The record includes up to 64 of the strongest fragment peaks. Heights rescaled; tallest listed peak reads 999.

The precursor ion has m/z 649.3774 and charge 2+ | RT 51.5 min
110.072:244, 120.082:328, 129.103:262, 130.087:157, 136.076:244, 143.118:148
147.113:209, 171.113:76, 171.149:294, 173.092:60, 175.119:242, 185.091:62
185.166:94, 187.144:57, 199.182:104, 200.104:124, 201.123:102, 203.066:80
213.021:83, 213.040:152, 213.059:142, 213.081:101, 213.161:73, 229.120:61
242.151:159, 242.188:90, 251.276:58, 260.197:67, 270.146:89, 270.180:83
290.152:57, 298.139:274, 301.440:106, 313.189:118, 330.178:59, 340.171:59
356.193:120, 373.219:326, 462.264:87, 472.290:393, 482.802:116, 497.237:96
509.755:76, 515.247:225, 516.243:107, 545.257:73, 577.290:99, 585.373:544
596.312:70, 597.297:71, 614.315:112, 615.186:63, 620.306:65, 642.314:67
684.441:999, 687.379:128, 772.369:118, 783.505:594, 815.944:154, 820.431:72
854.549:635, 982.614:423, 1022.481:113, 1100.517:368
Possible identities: {"DSIQAVVIVPTR": 0.99}
Mods: none
Elemental formula: C57H100N16O18
Precursor mass error: +0.1 ppm
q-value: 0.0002
Protein match: Probable ATP-dependent RNA helicase DDX6 (ddx6, A0AC58HUN9)
Residues: 164-175
Protein's organism: Danio rerio
Residues whose order the peaks leave open: D1-S2, P10-T11
Explained peaks:
110.072:244 n/a, 120.082:328 n/a, 129.103:262 n/a, 130.087:157 n/a, 136.076:244 n/a, 143.118:148 int(AV-CO)
147.113:209 n/a, 171.113:76 int(AV), 171.149:294 n/a, 173.092:60 n/a, 175.119:242 y1, 185.091:62 n/a
185.166:94 int(VI-CO), 187.144:57 n/a, 199.182:104 n/a, 200.104:124 int(QA), 201.123:102 int(SI), 203.066:80 b2
213.021:83 n/a, 213.040:152 n/a, 213.059:142 n/a, 213.081:101 n/a, 213.161:73 int(VI), 229.120:61 n/a
242.151:159 int(IQ), 242.188:90 n/a, 251.276:58 n/a, 260.197:67 n/a, 270.146:89 n/a, 270.180:83 int(AVV)
290.152:57 n/a, 298.139:274 b3-H2O, 301.440:106 n/a, 313.189:118 int(IQA), 330.178:59 n/a, 340.171:59 n/a
356.193:120 y3-NH3, 373.219:326 y3, 462.264:87 n/a, 472.290:393 y4, 482.802:116 y9-H2O^2+, 497.237:96 b5-H2O
509.755:76 n/a, 515.247:225 b5, 516.243:107 n/a, 545.257:73 n/a, 577.290:99 n/a, 585.373:544 y5
596.312:70 b6-H2O, 597.297:71 n/a, 614.315:112 b6, 615.186:63 n/a, 620.306:65 n/a, 642.314:67 n/a
684.441:999 y6, 687.379:128 n/a, 772.369:118 n/a, 783.505:594 y7, 815.944:154 n/a, 820.431:72 n/a
854.549:635 y8, 982.614:423 y9, 1022.481:113 n/a, 1100.517:368 n/a

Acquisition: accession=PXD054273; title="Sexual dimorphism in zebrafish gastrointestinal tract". The specimen is from Danio rerio. Conditions of this sample: material: gastrointestinal tract. Digestion: trypsin. The mass spectrometer used was Q Exactive HF, with HCD as the fragmentation method.